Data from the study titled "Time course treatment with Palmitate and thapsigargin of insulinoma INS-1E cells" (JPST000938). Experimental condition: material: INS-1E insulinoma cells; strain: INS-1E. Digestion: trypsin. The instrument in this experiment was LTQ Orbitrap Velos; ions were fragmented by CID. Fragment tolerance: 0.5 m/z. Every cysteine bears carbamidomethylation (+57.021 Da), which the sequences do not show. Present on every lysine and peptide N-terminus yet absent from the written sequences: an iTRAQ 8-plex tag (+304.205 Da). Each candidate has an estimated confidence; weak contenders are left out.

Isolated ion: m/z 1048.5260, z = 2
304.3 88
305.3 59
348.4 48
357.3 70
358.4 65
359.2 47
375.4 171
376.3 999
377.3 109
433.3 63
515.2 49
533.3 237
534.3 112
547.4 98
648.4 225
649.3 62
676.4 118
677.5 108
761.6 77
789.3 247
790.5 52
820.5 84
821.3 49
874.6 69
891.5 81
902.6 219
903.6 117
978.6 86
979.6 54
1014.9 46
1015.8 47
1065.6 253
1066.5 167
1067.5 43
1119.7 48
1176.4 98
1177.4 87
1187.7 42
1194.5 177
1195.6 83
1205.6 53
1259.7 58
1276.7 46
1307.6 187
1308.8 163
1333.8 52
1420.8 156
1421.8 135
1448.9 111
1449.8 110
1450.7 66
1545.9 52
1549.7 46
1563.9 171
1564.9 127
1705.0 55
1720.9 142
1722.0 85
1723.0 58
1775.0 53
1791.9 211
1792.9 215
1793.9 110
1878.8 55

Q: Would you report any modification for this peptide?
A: Nope.

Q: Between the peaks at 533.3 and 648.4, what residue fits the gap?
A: They sit 115.1 apart, and that matches aspartate (D) (residue mass 115.0).

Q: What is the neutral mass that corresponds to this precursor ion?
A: The value is 2095.037 Da, the product of (m/z − 1.00728) and 2.

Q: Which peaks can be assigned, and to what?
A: 375.4 y3 +SLR, 533.3 y5 +AS, 648.4 y6 +D, 820.5 y8 +GD, 891.5 y9 +A, 978.6 y10 +S, 1065.6 y11 +S, 1194.5 y12 +E, 1307.6 y13 +L, 1420.8 y14 +L, 1549.7 y15 +E, 1720.9 y17 +GN, 376.3 b1 +A, 433.3 b2 +G, 547.4 b3 +N, 676.4 b4 +E, 789.3 b5 +L, 902.6 b6 +L, 1205.6 b9 +ESS, 1276.7 b10 +A, 1333.8 b11 +G, 1448.9 b12 +D, 1563.9 b13 +D, 357.3 y3-18, 515.2 y5-18, 1187.7 b9-18, 1259.7 b10-17, 1545.9 b13-18, 1705.0 b15-17, 1791.9 b16-17, 348.4 a1, 761.6 a5, 377.3 b1 iso1, 534.3 y5 iso1, 649.3 y6 iso1, 790.5 b5 iso1, 821.3 y8 iso1, 903.6 b6 iso1, 979.6 y10 iso1, 1066.5 y11 iso1, 1195.6 y12 iso1, 1308.8 y13 iso1, 1421.8 y14 iso1, 1449.8 b12 iso1, 1564.9 b13 iso1, 1792.9 b16-17 iso1

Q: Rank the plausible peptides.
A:
* AGNELLESSAGDDASSLR (0.99)